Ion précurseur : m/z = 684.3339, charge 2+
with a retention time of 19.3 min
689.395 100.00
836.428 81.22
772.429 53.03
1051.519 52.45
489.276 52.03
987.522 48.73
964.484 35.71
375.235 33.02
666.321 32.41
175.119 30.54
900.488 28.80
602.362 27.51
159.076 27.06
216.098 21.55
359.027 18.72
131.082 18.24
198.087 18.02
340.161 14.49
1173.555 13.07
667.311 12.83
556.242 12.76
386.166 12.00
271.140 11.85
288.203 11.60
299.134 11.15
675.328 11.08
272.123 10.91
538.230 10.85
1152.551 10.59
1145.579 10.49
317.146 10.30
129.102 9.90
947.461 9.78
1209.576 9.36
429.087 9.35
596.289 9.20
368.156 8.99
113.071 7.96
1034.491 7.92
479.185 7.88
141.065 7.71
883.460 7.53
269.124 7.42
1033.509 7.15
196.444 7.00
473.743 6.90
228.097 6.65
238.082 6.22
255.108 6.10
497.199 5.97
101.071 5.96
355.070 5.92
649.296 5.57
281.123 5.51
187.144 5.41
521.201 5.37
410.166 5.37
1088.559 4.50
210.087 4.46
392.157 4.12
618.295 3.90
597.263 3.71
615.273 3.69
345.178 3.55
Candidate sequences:
#1 GTGTSQM[Oxidation]SLNSLR [99%]
Theoretical neutral mass: 1366.6511 Da
Precursor error: +1.6 ppm
Cleavages seen: 11 of 12
Species: Sordaria macrospora
Order not shown by the fragments: G1-T2
Identified fragments: {"101.07": "imm Q", "131.08": "a2+", "141.07": "b2-H2O+", "159.08": "b2+", "175.12": "y1+", "198.09": "b3-H2O+", "216.10": "b3+", "288.20": "y2+", "299.13": "b4-H2O+", "317.15": "b4+", "375.24": "y3+", "386.17": "b5-H2O+", "473.74": "y8-H2O++", "489.28": "y4+", "596.29": "y11-H2O++", "602.36": "y5+", "615.27": "b7-CH4SO+", "675.33": "parent-H2O++", "689.40": "y6+", "772.43": "y7-CH4SO+", "836.43": "y7+", "900.49": "y8-CH4SO+", "947.46": "y8-NH3+", "964.48": "y8+", "987.52": "y9-CH4SO+", "1033.51": "y9-H2O+", "1034.49": "y9-NH3+", "1051.52": "y9+", "1209.58": "y11+"}

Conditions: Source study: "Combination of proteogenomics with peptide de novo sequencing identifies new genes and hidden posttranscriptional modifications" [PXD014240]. The biological material was derived from Sordaria macrospora. Sample conditions: strain: R19027 (wild type); genotype: wild type; genome: PRJNA391581; material: mycelium; time: 7 days; medium: BMM liquid medium; method: trypsin digestion, pH 8. Proteins were cut into peptides with trypsin.